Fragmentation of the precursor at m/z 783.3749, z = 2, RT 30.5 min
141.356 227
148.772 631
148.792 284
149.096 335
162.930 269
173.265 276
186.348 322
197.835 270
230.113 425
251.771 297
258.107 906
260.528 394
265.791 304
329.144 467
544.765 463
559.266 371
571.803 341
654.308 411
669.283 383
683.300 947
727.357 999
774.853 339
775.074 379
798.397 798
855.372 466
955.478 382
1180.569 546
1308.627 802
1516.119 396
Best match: [+57.0215]-AEAGPEGVAPAPEGEK (confidence 0.35)
Observed mass: 1564.735 Da
Peak assignments: 230.113 a2+, 258.107 b2+, 329.144 b3+, 559.266 y5+, 669.283 b7+, 727.357 y7+, 774.853 precursor-NH3++, 798.397 y8+, 1180.569 y12+, 1308.627 y14+

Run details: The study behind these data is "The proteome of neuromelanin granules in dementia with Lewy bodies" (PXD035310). The sample is from Homo sapiens. Digestion: trypsin. Spectra were recorded on Orbitrap Fusion Lumos using HCD fragmentation.